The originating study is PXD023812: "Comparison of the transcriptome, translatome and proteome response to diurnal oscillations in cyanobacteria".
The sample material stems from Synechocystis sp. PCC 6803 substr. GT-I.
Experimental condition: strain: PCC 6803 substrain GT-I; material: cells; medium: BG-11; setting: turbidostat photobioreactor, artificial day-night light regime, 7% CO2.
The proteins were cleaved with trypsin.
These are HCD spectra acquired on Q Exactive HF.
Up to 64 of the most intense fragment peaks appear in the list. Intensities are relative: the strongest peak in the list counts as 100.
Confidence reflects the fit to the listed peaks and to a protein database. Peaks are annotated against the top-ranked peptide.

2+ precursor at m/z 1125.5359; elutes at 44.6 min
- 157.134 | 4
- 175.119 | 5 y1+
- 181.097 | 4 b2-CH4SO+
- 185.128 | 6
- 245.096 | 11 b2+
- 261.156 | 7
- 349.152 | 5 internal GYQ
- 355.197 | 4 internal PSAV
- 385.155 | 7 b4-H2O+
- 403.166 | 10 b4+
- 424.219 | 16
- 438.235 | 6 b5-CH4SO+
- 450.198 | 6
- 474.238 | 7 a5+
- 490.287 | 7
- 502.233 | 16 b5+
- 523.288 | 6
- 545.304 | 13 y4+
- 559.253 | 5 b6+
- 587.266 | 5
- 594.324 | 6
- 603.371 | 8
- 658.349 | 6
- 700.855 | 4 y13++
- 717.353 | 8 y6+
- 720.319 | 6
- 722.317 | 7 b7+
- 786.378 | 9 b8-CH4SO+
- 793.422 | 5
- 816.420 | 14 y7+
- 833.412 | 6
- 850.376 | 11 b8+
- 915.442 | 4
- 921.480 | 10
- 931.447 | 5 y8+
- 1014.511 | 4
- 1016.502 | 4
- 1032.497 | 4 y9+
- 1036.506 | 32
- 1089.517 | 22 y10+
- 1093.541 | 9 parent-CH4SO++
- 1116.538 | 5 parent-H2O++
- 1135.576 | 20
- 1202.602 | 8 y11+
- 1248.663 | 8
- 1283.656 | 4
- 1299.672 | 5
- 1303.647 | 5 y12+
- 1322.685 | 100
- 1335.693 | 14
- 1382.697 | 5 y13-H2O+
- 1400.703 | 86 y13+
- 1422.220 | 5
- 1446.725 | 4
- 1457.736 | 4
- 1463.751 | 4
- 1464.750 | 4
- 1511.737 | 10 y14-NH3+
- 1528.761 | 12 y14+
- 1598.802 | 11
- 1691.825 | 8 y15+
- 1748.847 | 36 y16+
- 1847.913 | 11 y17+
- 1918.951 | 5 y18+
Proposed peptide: M[Oxidation]PSAVGYQPTLGTDVGDLQER
Probability correct: 0.99
Intensity explained: 53%
Backbone bonds with an ion: 16 of 20
Source protein: ATP synthase subunit beta (atpD, P26527)